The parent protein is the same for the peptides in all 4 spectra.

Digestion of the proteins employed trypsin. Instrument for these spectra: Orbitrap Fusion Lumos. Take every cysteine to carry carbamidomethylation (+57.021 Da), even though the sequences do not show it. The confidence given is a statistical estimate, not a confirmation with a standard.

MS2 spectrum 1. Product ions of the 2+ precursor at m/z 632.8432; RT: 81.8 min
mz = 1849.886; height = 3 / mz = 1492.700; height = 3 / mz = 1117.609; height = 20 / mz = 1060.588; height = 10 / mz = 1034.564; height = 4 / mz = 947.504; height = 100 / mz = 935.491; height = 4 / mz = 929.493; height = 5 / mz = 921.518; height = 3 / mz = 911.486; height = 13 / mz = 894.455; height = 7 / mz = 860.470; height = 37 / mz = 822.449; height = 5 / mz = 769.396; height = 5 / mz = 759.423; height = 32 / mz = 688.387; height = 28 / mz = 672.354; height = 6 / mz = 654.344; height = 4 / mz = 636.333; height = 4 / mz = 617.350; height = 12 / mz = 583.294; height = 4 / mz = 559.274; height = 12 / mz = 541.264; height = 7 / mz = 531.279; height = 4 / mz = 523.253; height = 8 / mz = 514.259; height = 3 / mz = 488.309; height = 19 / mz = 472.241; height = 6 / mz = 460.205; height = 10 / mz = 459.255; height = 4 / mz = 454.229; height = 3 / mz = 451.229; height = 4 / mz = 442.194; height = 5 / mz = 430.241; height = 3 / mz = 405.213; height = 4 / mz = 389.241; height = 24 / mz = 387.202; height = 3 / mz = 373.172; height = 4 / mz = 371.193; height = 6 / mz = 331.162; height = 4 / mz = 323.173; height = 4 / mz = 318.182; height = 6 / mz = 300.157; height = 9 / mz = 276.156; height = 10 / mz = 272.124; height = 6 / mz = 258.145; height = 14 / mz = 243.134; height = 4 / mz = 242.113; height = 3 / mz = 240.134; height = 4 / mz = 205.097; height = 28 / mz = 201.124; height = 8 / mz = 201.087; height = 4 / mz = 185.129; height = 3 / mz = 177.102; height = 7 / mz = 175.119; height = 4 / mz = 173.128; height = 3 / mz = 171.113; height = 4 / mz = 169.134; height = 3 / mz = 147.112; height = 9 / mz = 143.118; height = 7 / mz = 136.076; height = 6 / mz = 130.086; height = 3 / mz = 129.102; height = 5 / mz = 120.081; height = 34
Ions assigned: 147.112: y1 +K, 276.156: y2 +E, 389.241: y3 +L, 488.309: y4 +V, 617.350: y5 +E, 688.387: y6 +A, 759.423: y7 +A, 860.470: y8 +T, 947.504: y9 +S, 1060.588: y10 +I, 1117.609: y11 +G, 205.097: b2 +FG, 318.182: b3 +I, 405.213: b4 +S, 129.102: y1-H2O, 130.086: y1-NH3, 258.145: y2-H2O, 929.493: y9-H2O, 387.202: b4-H2O, 177.102: a2, 143.118: internal-GI-CO, 171.113: internal-GI, 173.128: internal-IS-CO, 201.087: internal-AE, 201.124: internal-IS, 243.134: internal-LE, 272.124: internal-AAE, 300.157: internal-AEV, 331.162: internal-STAA, 371.193: internal-AAEV, 373.172: internal-TAAE, 120.081: imm. F
Leading candidate: FGISTAAEVLEK
Match confidence: 99%
Close rivals: none close

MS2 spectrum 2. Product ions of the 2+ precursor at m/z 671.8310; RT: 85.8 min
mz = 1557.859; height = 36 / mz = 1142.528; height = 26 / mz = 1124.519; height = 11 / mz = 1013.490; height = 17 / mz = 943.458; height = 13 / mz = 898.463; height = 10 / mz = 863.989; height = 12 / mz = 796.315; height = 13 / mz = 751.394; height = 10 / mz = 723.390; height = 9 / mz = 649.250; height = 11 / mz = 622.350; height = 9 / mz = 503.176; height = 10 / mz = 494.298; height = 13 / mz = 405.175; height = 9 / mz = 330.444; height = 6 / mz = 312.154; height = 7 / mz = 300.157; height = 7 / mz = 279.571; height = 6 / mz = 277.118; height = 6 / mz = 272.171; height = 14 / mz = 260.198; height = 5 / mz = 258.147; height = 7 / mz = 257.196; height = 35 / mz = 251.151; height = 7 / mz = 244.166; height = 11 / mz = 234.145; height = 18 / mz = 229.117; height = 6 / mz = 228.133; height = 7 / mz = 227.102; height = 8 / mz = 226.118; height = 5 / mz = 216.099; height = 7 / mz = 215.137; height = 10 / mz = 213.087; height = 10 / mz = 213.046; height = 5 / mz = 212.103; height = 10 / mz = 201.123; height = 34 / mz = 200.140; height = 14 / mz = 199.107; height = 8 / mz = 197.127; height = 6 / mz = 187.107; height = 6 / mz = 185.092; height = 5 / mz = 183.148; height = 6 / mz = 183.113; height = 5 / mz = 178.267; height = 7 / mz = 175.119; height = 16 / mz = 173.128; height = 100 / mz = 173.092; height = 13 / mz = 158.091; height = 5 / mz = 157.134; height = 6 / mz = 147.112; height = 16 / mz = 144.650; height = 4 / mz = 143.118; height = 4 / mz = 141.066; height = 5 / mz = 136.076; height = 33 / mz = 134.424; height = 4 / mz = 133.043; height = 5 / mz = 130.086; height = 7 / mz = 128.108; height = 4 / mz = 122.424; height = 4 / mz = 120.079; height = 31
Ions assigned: 147.112: y1 +K, 234.145: y2 +S, 494.298: y4 +FI, 622.350: y5 +Q, 751.394: y6 +E, 898.463: y7 +F, 1013.490: y8 +D, 1142.528: y9 +E, 201.123: b2 +TV, 130.086: y1-NH3, 1124.519: y9-H2O, 183.113: b2-H2O, 312.154: b3-H2O, 173.128: a2, 229.117: internal-VE, 277.118: internal-FE, 405.175: internal-FEQ, 120.079: imm. F
Leading candidate: TVEDFEQFISK
Match confidence: 99%
Close rivals: none close

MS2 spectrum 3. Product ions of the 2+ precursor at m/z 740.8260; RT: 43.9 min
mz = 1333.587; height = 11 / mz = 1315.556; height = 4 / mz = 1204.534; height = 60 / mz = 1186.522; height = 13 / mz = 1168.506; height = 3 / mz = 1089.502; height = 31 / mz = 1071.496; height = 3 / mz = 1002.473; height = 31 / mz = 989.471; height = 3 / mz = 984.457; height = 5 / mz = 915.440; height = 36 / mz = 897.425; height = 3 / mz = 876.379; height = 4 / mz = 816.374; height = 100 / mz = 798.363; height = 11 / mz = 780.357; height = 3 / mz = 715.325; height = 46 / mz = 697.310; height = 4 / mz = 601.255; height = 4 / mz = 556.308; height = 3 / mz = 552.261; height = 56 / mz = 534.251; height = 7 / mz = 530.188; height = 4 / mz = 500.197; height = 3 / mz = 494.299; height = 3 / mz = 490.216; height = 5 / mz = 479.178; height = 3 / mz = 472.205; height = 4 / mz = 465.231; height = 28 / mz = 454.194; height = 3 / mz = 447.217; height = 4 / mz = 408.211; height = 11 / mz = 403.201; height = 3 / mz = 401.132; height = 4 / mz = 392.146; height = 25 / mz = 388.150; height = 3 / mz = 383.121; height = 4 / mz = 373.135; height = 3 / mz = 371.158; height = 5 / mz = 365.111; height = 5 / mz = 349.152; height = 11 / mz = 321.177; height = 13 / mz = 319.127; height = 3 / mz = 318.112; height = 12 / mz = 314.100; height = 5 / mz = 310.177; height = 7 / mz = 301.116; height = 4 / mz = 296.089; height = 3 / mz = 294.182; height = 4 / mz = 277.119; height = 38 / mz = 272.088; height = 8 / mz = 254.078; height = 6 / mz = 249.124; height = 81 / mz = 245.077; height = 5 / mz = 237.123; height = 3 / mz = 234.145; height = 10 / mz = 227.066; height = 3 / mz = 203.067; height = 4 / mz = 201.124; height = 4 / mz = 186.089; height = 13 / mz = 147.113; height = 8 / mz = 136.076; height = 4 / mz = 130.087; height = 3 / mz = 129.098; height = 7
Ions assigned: 147.113: y1 +K, 234.145: y2 +S, 321.177: y3 +S, 408.211: y4 +S, 465.231: y5 +G, 552.261: y6 +S, 715.325: y7 +Y, 816.374: y8 +T, 915.440: y9 +V, 1002.473: y10 +S, 1089.502: y11 +S, 1204.534: y12 +D, 1333.587: y13 +E, 277.119: b2 +FE, 392.146: b3 +D, 479.178: b4 +S, 130.087: y1-NH3, 447.217: y5-H2O, 534.251: y6-H2O, 697.310: y7-H2O, 798.363: y8-H2O, 897.425: y9-H2O, 984.457: y10-H2O, 1071.496: y11-H2O, 1186.522: y12-H2O, 1315.556: y13-H2O, 249.124: a2, 201.124: internal-VT, 203.067: internal-DS, 227.066: internal-ED-H2O, 245.077: internal-ED, 319.127: internal-SGSS, 136.076: imm. Y
Leading candidate: FEDSSVTYSGSSSK
Match confidence: 99%
Close rivals: none close

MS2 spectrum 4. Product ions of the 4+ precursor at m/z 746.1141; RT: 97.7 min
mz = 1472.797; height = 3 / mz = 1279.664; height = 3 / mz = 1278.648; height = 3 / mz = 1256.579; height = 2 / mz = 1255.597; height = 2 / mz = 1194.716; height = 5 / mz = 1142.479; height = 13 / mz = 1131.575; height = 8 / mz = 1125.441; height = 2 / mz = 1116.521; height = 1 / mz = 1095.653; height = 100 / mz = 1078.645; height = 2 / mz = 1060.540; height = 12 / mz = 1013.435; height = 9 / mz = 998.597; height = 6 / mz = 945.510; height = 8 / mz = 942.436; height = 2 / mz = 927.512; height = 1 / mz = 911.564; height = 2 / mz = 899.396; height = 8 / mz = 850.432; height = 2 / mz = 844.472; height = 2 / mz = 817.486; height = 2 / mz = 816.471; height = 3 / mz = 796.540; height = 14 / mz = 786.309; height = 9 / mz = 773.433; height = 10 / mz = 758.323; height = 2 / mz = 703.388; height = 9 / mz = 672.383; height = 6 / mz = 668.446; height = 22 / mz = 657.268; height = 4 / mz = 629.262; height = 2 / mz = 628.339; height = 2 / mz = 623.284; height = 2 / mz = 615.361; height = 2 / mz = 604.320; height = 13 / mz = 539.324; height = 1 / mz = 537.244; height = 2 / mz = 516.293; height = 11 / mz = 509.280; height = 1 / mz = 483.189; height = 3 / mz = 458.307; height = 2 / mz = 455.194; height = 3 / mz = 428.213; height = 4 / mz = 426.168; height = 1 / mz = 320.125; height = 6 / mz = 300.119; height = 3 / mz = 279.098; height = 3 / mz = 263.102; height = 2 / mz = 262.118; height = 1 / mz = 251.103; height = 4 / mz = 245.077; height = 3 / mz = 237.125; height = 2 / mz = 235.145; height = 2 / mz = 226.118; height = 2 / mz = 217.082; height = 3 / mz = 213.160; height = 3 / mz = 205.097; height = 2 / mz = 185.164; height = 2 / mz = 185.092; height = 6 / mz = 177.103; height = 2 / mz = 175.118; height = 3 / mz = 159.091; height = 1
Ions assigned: 175.118: y1 +R, 458.307: y4 +VLA, 668.446: y6 +PL, 796.540: y7 +K, 911.564: y8 +D, 998.597: y9 +S, 1095.653: y10 +P, 1194.716: y11 +V, 1472.797: y13 +DY, 245.077: b2 +DE, 657.268: b5 +FQH, 786.309: b6 +E, 899.396: b7 +L, 1013.435: b8 +N, 1142.479: b9 +E, 1078.645: y10-NH3, 539.324: y10-H2O++, 320.125: b5-H2O++, 1125.441: b9-NH3, 217.082: a2, 177.103: internal-GF-CO, 185.092: internal-PS, 205.097: internal-GF, 251.103: internal-DY-CO, 263.102: internal-FD, 279.098: internal-DY, 300.119: internal-PSD, 426.168: internal-FDY, 428.213: internal-PSDK, 483.189: internal-YGFD
Leading candidate: DEFQHELNEYGFDYVPSDKPLVLAR
Match confidence: 99%
Close rivals: none close
Likely interfering peptide: VLFADEIVPANFR, 2+, precursor 745.90. Ions: 213.160: b2, 604.320: y5, 703.388: y6, 816.471: y7, 945.510: y8, 1060.540: y9, 1131.575: y10, 1278.648: y11

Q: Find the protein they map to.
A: Protein disulfide-isomerase (g.28161, A0A1B6EMG6, Cuerna arida).

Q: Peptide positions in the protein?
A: TVEDFEQFISK (136-146), FGISTAAEVLEK (178-189), FEDSSVTYSGSSSK (208-221), DEFQHELNEYGFDYVPSDKPLVLAR (293-317).

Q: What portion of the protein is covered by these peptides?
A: In residues: 62 of 487, or 13%.